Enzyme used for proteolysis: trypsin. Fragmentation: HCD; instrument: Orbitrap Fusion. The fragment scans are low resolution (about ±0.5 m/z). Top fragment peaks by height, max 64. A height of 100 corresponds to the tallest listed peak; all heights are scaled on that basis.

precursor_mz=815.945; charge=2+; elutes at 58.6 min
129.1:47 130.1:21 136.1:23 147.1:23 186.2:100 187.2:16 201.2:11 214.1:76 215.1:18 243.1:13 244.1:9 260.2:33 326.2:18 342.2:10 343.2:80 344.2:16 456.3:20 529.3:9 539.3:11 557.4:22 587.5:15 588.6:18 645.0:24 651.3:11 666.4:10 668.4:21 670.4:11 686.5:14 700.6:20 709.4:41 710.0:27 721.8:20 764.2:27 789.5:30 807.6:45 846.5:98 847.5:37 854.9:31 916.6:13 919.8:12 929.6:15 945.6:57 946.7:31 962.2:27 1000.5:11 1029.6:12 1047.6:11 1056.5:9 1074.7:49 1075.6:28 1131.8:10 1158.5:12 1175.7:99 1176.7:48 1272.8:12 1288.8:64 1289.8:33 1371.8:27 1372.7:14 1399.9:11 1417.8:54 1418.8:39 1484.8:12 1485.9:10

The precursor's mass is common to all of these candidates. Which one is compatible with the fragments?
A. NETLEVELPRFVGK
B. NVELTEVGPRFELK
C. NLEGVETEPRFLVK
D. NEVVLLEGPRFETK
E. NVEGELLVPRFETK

Option: B; peptide: NVELTEVGPRFELK.

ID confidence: 99%
Peaks accounted for:
y1-H2O: 129.1
y1: 147.1
a2: 186.2
b2: 214.1
y2-NH3: 243.1
y2: 260.2
b3-NH3: 326.2
b3: 343.2
b4: 456.3
a5: 529.3
b5-H2O: 539.3
b5: 557.4
y10(2+): 588.6
y11(2+): 645.0
b6-H2O: 668.4
b6: 686.5
y12(2+): 709.4
y6: 789.5
y7: 846.5
y7 iso1: 847.5
y8: 945.6
y8 iso1: 946.7
y9: 1074.7
y9 iso1: 1075.6
y10: 1175.7
y10 iso1: 1176.7
y11: 1288.8
y11 iso1: 1289.8
b12: 1371.8
b12 iso1: 1372.7
y12-H2O: 1399.9
y12: 1417.8
y12 iso1: 1418.8
b13: 1484.8
b13 iso1: 1485.9